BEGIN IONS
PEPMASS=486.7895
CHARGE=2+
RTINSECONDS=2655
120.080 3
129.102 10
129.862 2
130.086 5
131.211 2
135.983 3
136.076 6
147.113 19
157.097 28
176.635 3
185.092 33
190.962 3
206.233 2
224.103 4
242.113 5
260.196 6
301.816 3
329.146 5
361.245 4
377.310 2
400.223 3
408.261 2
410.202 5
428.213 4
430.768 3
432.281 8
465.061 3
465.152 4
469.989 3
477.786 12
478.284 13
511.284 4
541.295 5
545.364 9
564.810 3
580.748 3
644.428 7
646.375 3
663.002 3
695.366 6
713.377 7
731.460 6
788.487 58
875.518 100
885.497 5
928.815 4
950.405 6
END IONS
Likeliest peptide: PSGSVLATIK
How sure: confident, 99%
Also possible: n/a
Formula: C43H77N11O14 | Precursor error: -0.7 ppm | Explained intensity: 82% | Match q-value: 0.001 | From protein: Elongator complex protein 1 (elp1, O59704) | Location: 262-271
Identified fragments:
- y1, 147.113
- y2, 260.196
- y3, 361.245
- y4, 432.281
- y5, 545.364
- y6, 644.428
- y7, 731.460
- y8, 788.487
- y9, 875.518
- b2, 185.092
- b3, 242.113
- b4, 329.146
- b5, 428.213
- b6, 541.295
- b8, 713.377
- y1-H2O, 129.102
- y1-NH3, 130.086
- b3-H2O, 224.103
- b5-H2O, 410.202
- b8-H2O, 695.366
- a2, 157.097
- precursor-H2O++, 477.786
- precursor-H2O++ isotope, 478.284

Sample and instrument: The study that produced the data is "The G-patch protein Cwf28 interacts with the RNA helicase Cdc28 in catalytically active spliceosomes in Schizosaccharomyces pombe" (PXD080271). This sample is of Schizosaccharomyces pombe origin. Sample conditions: strain: h- cwf28-TAP::KanMX4; genotype: Cwf28 C-terminally TAP-tagged; material: tandem affinity purification eluate from cells; treatment: bait: Cwf28-TAP; medium: YE + 5S, 32 °C; extract: tandem affinity purification, tryptic digest. The enzyme used for digestion was trypsin. These are HCD spectra acquired on LTQ Orbitrap Elite.